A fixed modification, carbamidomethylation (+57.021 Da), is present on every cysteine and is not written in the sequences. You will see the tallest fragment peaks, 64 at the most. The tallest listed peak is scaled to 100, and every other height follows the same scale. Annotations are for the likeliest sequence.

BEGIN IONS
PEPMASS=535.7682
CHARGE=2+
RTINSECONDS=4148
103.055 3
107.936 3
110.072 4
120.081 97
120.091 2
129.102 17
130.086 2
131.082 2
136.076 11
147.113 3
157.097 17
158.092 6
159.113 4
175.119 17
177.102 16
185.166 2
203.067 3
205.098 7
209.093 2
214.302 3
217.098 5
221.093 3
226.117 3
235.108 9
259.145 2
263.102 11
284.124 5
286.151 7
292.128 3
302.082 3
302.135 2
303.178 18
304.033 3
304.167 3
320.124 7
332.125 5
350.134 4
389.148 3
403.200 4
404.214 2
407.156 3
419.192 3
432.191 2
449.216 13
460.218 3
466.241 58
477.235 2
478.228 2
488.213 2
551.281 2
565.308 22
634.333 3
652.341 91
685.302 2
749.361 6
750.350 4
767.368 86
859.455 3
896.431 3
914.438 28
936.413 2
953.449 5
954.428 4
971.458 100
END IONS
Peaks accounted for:
| m/z | ion |
|---|---|
| 175.119 | y1 |
| 303.178 | y3 |
| 466.241 | y4 |
| 565.308 | y5 |
| 652.341 | y6 |
| 767.368 | y7 |
| 914.438 | y8 |
| 971.458 | y9 |
| 157.097 | b2 |
| 304.167 | b3 |
| 419.192 | b4 |
| 158.092 | y1-NH3 |
| 449.216 | y4-NH3 |
| 634.333 | y6-H2O |
| 749.361 | y7-H2O |
| 953.449 | y9-H2O |
| 954.428 | y9-NH3 |
| 488.213 | b5-H2O |
| 750.350 | b7-H2O |
| 129.102 | a2 |
| 177.102 | int(GF-CO) |
| 203.067 | int(DS) |
| 205.098 | int(GF) |
| 221.093 | int(YG) |
| 235.108 | int(FD-CO) |
| 263.102 | int(FD) |
| 284.124 | int(DSV-H2O) |
| 292.128 | int(YGA) |
| 302.135 | int(DSV) |
| 320.124 | int(GFD) |
| 332.125 | int(FDS-H2O) |
| 350.134 | int(FDS) |
| 407.156 | int(GFDS) |
| 120.081 | imm(F) |
| 136.076 | imm(Y) |
Candidate peptides: {"VGFDSVYGAR": "confident"}
Mods: none
Chemical formula: C48H71N13O15
Calculated mass: 1069.5193 Da
Explained intensity: 89%
Protein: Chaperone protein ClpB (clpA, A0AAI8MLV8)
Residues: 805-814
Protein's organism: Helicobacter cinaedi
Measured neutral mass: 1069.522 Da
Order not shown by the fragments: G8-A9

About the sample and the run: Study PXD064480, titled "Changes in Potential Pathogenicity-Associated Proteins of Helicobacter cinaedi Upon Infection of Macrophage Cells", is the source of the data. The material is from Helicobacter cinaedi CCUG 18818 = ATCC BAA-847. Recorded for this sample: strain: ATCC BAA-847. enzyme=trypsin. Spectrometer: Q Exactive HF.